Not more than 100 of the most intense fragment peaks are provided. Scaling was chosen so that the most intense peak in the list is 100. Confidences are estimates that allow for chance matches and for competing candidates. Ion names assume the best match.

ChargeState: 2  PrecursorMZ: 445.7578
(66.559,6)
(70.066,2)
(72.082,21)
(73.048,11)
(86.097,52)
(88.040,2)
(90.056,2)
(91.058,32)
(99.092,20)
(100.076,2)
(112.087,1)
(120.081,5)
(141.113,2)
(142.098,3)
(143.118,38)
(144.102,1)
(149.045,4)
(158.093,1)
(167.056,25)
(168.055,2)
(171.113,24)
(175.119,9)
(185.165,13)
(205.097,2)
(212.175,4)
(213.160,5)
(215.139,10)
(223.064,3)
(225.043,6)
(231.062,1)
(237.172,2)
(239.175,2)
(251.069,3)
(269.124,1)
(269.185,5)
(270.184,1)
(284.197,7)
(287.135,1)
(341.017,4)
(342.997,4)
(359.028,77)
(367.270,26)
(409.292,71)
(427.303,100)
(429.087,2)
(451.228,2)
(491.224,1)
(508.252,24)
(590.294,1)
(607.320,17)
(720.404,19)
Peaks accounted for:
m/z 86.097: imm. L/I
m/z 143.118: a2
m/z 508.252: y4
m/z 171.113: b2
m/z 72.082: imm. V
m/z 720.404: y6
m/z 607.320: y5
m/z 175.119: y1
m/z 284.197: b3
m/z 120.081: imm. F
m/z 451.228: y3
m/z 287.135: y2-NH3
m/z 491.224: y4-NH3
m/z 112.087: imm. R-NH3
m/z 590.294: y5-NH3
m/z 158.093: y1-NH3
Best hit: AVLVGFER
Estimated probability: 99%
Monoisotopic mass: 889.5022 Da
Precursor error: -1.2 ppm
Explained intensity: 33%
Cleavages seen: 5 of 7
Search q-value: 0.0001
Protein: Pyridoxine 5'-phosphate synthase (pdxJ, Q1D499)
Location: 227-234
Protein's organism: Myxococcus xanthus

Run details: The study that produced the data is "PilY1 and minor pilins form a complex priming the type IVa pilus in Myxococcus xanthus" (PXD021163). In terms of species, the sample is from Myxococcus xanthus DK 1622. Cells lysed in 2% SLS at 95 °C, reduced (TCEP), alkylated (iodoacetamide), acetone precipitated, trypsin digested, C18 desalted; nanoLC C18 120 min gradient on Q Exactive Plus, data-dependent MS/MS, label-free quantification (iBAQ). Conditions of this sample: strain: DK1622 derivative. The proteins underwent trypsin digestion.